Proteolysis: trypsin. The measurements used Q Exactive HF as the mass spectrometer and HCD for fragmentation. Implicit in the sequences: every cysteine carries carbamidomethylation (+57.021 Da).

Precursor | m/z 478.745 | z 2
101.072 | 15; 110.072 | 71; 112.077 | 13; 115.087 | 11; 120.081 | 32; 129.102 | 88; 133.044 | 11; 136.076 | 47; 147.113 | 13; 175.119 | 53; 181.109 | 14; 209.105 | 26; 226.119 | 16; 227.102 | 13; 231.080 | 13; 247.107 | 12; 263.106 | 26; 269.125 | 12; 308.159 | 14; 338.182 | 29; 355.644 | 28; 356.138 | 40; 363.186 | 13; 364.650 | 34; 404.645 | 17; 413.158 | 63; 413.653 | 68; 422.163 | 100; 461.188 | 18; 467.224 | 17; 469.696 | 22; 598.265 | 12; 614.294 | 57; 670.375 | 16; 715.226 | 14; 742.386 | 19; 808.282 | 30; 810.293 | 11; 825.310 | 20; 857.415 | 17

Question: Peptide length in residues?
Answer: Residues: 7.

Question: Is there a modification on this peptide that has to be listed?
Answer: Nope.

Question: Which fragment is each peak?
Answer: y1 at 175.119, y2 at 338.182, y3 at 467.224, y4 at 614.294, y5 at 742.386, y6 at 857.415, y5-NH3 2+ at 363.186, F immonium at 120.081, Y immonium at 136.076

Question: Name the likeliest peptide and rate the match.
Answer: VDKFEYR [0.99]